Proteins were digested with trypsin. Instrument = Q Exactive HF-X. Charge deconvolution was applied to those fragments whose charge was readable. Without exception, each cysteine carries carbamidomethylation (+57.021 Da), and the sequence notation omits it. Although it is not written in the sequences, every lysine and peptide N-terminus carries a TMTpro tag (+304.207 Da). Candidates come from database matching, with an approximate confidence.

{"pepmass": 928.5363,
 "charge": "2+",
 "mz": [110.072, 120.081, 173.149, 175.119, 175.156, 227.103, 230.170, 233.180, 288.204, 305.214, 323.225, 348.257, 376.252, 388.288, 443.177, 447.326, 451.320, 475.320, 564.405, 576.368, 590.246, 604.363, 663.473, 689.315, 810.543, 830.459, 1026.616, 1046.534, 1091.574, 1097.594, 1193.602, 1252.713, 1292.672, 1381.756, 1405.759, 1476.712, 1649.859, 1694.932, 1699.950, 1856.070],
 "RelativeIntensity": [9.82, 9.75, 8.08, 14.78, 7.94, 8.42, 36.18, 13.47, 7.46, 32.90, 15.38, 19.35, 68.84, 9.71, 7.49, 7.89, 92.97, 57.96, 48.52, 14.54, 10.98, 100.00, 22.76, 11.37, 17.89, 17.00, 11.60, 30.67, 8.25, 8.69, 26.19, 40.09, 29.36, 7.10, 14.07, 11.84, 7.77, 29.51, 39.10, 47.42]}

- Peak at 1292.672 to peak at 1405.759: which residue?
  A difference of 113.087 is observed; it matches leucine or isoleucine (L/I), residue mass 113.084.

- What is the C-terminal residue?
  Lysine (K).

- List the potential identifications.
  AVEPESEFVIK (prob. 0.99)

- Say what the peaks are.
  b3 at 604.363; y1 at 451.320; b1 at 376.252; b2 at 475.320; y2 at 564.405; parent at 1856.070; y8 at 1252.713; cleaved tag at 305.214; b7 at 1046.534; b9 at 1292.672; b8 at 1193.602; y3 at 663.473; a1 at 348.257; y4 at 810.543; b5 at 830.459; a3 at 576.368; b10 at 1405.759; y6 at 1026.616; internal PESEFV at 689.315; internal PESEF at 590.246; imm. F at 120.081; internal EP at 227.103; a2 at 447.326; internal EPES at 443.177; y9 at 1381.756

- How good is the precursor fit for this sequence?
  Calc. m/z 928.5367, error -0.4 ppm.

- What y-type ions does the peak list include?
  y1, y2, y3, y4, y6, y8 and y9.